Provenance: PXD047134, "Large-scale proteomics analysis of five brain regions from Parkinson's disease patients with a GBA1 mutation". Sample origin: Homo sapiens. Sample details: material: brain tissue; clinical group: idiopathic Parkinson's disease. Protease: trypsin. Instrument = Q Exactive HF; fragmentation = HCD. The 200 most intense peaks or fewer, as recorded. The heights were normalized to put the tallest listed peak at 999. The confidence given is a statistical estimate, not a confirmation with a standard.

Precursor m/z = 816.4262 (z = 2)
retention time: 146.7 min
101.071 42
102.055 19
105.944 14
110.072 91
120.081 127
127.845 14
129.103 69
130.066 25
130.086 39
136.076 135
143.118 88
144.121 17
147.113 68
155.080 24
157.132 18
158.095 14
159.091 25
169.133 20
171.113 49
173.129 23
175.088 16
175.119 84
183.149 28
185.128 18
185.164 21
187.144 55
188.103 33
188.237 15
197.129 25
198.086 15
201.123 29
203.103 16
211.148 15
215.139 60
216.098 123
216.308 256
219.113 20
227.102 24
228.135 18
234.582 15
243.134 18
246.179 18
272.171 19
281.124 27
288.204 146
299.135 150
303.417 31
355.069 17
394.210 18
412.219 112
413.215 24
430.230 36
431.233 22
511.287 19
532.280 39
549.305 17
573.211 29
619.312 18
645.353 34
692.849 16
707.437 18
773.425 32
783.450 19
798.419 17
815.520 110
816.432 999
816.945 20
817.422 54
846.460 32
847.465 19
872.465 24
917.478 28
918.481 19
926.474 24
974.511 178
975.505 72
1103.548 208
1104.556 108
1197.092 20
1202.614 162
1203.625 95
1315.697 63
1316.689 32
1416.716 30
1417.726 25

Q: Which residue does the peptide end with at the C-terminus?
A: Arginine (R)

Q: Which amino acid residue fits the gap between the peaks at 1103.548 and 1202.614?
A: The peaks are 99.066 apart, matching valine (V) with residue mass 99.068.

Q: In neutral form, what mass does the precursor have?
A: First m/z − 1.00728, then × 2: 1630.838 Da.

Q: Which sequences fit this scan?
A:
1. NTTLVEGANLCLDLR | 99%

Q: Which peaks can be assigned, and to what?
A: {"102.06": "imm. E", "158.10": "y1-NH3", "175.12": "y1", "187.14": "internal TL-CO", "188.10": "a2", "197.13": "internal TL-H2O", "198.09": "b2-H2O", "203.10": "internal TT", "215.14": "internal TL", "216.10": "b2", "228.14": "internal NL", "288.20": "y2", "299.14": "b3-H2O", "412.22": "b4-H2O", "430.23": "b4", "431.23": "b4 13C", "511.29": "b5-H2O", "619.31": "y5", "846.46": "y7", "847.47": "y7 13C", "917.48": "y8", "918.48": "y8 13C", "974.51": "y9", "1103.55": "y10", "1104.56": "y10 13C", "1202.61": "y11", "1203.63": "y11 13C", "1315.70": "y12", "1316.69": "y12 13C"}